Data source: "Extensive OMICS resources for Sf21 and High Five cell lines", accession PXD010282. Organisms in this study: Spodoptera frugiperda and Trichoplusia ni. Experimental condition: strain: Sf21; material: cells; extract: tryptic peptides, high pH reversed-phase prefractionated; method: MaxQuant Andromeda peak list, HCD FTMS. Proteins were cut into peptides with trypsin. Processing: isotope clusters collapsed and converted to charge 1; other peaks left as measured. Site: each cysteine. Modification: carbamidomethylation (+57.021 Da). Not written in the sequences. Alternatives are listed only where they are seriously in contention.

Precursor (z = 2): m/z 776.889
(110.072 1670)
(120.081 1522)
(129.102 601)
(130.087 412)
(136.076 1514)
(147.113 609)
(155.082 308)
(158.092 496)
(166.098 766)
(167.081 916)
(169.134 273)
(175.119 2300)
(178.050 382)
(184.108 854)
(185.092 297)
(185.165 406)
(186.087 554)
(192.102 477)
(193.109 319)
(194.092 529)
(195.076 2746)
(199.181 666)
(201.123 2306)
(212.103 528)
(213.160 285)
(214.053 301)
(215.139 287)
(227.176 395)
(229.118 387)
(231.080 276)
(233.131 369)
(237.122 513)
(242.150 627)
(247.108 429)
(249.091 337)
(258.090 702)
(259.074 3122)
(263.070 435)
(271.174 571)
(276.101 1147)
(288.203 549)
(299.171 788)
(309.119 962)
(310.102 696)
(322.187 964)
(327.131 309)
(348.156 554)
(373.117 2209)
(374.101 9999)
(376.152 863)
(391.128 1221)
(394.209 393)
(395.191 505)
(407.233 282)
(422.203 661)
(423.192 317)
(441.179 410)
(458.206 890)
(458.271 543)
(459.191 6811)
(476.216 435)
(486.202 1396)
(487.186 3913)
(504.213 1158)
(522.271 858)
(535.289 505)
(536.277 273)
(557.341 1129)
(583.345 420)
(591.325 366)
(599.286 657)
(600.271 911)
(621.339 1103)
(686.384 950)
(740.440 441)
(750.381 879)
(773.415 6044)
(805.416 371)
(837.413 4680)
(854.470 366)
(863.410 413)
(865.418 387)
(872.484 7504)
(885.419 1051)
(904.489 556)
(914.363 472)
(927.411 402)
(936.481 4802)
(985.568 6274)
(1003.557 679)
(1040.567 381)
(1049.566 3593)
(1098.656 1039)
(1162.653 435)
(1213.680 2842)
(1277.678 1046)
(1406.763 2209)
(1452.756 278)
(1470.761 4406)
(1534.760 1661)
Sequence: QM(+15.99)DIIVSEVSM(+15.99)IR
Posterior probability: 0.99
PTMs: oxidation on M2 and oxidation on M11 | Molecular formula: C64H113N17O23S2 | Cleavages seen: 10 of 12 | Precursor neutral mass: 1551.763 Da | Order taken from the database: Q1-M2, S10-M11
Interpreted peaks:
y1-NH3	158.09
y1	175.12
b2-CH4SO	212.10
b2-H2O	258.09
b2-NH3	259.07
y2-NH3	271.17
b2	276.10
y2	288.20
b3-CH4SO	327.13
int(SM(+15.99)I)	348.16
b3-H2O	373.12
b3-NH3	374.10
int(M(+15.99)DI)	376.15
b3	391.13
y4-CH4SO	458.27
a4	476.22
b4-H2O	486.20
b4-NH3	487.19
b4	504.21
y4	522.27
y5-CH4SO	557.34
b5-H2O	599.29
b5-NH3	600.27
y5	621.34
y6-CH4SO	686.38
y6	750.38
y7-CH4SO	773.42
y7	837.41
y8-CH4SO	872.48
y8	936.48
y9-CH4SO	985.57
y9	1049.57
y10-CH4SO	1098.66
y10	1162.65
y11-CH4SO	1213.68
y11	1277.68